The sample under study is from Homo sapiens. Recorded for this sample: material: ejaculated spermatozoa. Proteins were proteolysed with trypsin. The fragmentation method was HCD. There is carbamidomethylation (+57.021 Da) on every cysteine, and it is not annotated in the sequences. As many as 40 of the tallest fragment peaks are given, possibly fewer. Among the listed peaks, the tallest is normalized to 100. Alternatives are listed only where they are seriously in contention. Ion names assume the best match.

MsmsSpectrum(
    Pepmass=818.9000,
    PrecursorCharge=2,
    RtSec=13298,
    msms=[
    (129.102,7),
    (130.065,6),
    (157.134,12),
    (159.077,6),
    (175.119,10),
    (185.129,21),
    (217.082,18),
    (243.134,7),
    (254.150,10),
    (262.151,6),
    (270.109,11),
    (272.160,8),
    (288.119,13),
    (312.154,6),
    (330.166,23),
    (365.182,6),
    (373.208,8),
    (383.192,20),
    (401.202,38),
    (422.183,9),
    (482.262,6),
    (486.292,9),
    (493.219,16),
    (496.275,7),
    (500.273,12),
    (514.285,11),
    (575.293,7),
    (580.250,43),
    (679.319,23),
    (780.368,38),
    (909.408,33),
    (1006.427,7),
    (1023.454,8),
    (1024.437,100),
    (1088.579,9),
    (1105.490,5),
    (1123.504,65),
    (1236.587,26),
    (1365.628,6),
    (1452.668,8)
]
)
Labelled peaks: [(175.119, "y1 +R"), (262.151, "y2 +S"), (422.183, "y3 +C"), (493.219, "y4 +A"), (580.250, "y5 +S"), (679.319, "y6 +V"), (780.368, "y7 +T"), (909.408, "y8 +E"), (1024.437, "y9 +N[Deamidated]"), (1123.504, "y10 +V"), (1236.587, "y11 +L"), (1365.628, "y12 +E"), (1452.668, "y13 +S"), (185.129, "b2 +IA"), (272.160, "b3 +S"), (401.202, "b4 +E"), (514.285, "b5 +L"), (1006.427, "y9-H2O"), (1105.490, "y10-H2O"), (254.150, "b3-H2O"), (383.192, "b4-H2O"), (496.275, "b5-H2O"), (157.134, "a2"), (373.208, "a4"), (486.292, "a5"), (159.077, "internal AS"), (217.082, "internal SE"), (243.134, "internal EL"), (270.109, "internal ASE-H2O"), (288.119, "internal ASE"), (312.154, "internal SEL-H2O"), (330.166, "internal SEL")]
Leading candidate: IASELVN[Deamidated]ETVSACSR
How sure: 0.99
Modifications: deamidation on N7 | Theoretical neutral mass: 1635.7774 Da | Precursor error: +4.9 ppm | Share of listed intensity explained: 91% | Bonds covered: 13 of 14 | Source protein: A-kinase anchor protein 3 (AKAP3, O75969) | Neutral mass: 1635.785 Da | Stretches of unproven order: I1-A2